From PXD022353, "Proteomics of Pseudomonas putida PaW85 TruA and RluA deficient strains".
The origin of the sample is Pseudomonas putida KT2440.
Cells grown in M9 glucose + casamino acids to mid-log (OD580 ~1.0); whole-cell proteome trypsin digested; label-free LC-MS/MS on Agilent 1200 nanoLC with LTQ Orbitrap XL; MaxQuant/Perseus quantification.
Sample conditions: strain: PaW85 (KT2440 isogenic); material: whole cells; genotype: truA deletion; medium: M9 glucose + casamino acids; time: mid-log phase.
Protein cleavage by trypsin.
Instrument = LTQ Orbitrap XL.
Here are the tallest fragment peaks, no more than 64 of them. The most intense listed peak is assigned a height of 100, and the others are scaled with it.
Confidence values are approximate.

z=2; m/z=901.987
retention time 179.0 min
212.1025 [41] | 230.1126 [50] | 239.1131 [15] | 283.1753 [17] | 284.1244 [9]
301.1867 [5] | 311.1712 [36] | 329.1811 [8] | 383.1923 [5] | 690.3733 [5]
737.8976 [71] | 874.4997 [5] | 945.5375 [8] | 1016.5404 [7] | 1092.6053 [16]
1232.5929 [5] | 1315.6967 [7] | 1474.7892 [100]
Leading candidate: GATVPADVFAAIKENATK
Confidence: 90%
Other candidates: none in contention
Mods: none
Molecular formula: C80H131N21O26
Calculated monoisotopic mass: 1801.9574 Da
Organism: Pseudomonas putida
Precursor neutral mass: 1801.959 Da
Stretches of unproven order: G1-T3, P5-V8, A11-I12, K13-K18
Interpreted peaks:
212.1025 [41] [b3-H2O] | 230.1126 [50] [b3] | 239.1131 [15] [n/a] | 283.1753 [17] [n/a] | 284.1244 [9] [internal-PAD]
301.1867 [5] [y3-H2O] | 311.1712 [36] [b4-H2O] | 329.1811 [8] [b4] | 383.1923 [5] [internal-VPAD] | 690.3733 [5] [y6]
737.8976 [71] [y14(2+)] | 874.4997 [5] [y8] | 945.5375 [8] [y9] | 1016.5404 [7] [n/a] | 1092.6053 [16] [y10]
1232.5929 [5] [n/a] | 1315.6967 [7] [n/a] | 1474.7892 [100] [y14]